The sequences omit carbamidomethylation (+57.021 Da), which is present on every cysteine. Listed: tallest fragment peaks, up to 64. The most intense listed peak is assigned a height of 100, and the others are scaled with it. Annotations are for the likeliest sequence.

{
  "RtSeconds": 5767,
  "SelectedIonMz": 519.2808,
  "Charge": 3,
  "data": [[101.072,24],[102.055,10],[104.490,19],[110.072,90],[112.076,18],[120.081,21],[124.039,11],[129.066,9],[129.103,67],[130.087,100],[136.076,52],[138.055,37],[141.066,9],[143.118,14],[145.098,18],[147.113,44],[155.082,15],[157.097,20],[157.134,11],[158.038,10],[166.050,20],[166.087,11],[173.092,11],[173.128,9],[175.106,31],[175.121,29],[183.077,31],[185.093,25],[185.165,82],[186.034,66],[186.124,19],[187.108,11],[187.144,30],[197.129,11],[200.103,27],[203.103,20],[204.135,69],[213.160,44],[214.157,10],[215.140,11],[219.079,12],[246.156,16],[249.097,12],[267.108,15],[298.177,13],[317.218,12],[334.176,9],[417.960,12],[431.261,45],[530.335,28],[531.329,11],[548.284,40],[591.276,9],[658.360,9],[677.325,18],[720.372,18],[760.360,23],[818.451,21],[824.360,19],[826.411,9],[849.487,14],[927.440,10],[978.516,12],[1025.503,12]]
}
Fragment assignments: 101.072 (imm Q); 102.055 (imm E); 110.072 (imm H); 129.103 (y1-H2O); 130.087 (y1-NH3); 136.076 (imm Y); 147.113 (y1); 183.077 (b2-NH3); 186.124 (y2-H2O); 187.108 (y2-NH3); 200.103 (b2); 204.135 (y2); 317.218 (y3); 431.261 (y5); 530.335 (y6); 849.487 (y9); 927.440 (b8); 978.516 (y10)
Top hit: AQQLHEYGVVGGIGK (confidence 0.99)
Modifications: none
Molecular formula: C69H110N20O21
Calculated monoisotopic mass: 1554.8154 Da
Bonds covered: 9 of 14
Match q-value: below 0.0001
Source protein: Alanine racemase (alr_2, A0ABR4RC18)
Residues: 154-168
Protein's organism: Bordetella bronchiseptica
Order not fixed by the main ion series: A1-Q2, Q3-H5, Y7-G8

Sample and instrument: The sample originates from Bordetella bronchiseptica. The sample: material: cells; medium: Stainer-Scholte medium. Protease for the digest: trypsin. Spectra from Q Exactive.